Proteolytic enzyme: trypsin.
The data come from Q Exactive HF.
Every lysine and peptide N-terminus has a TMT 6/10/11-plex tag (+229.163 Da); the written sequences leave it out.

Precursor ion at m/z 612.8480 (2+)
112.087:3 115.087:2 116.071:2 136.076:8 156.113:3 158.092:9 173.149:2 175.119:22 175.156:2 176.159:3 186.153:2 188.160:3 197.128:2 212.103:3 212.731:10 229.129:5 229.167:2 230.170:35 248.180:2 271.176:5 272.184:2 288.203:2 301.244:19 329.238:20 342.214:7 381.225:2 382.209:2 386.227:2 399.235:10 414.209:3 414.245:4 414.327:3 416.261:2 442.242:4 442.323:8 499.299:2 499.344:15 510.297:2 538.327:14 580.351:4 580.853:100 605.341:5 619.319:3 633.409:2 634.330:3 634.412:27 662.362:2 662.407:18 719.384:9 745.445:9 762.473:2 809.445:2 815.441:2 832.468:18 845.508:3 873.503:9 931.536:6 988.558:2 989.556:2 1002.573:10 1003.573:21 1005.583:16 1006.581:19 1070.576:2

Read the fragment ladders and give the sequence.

Converting the precursor at m/z 612.8480 (2+) to neutral mass gives 1223.681 Da.

y ladder, read from the C-terminal end, beginning with water plus a proton (19.018):
y1 175.119: +156.101 = R
y2 288.203: +113.084 = L/I
y3 416.261: +128.058 = Q
Final y -> MH+: 808.43 = a gap that this step does not resolve

Reading from the N-terminal end, the b series starts at a proton (1.007):
b1 329.238: +328.231 = V with the terminal +229.16
b2 442.323: +113.085 = L/I
b3 499.344: +57.021 = G
b4 662.407: +163.063 = Y
b5 809.445: +147.038 = M(+15.99)
(MH+ - H2O) less the final b ion: 397.23 = a gap that this step does not resolve

Sequence matched: VLGYM[Oxidation]QLR (theoretical mass 1223.690 Da). Telling L from I takes more than these masses.

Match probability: 0.99
Fragment annotation: immonium R-NH3 at 112.09 | immonium Y at 136.08 | y1-NH3 at 158.09 | y1 at 175.12 | cleaved tag at 230.17 | y2-NH3 at 271.18 | y2 at 288.20 | a1 at 301.24 | b1 at 329.24 | y3-NH3 at 399.24 | a2 at 414.33 | y3 at 416.26 | b2 at 442.32 | y4-CH4SO at 499.30 | b3 at 499.34 | parent-CH4SO(2+) at 580.85 | a4 at 634.41 | y5-CH4SO at 662.36 | b4 at 662.41 | y6-CH4SO at 719.38 | b5-CH4SO at 745.45 | b5 at 809.45 | y7-CH4SO at 832.47 | b6-CH4SO at 873.50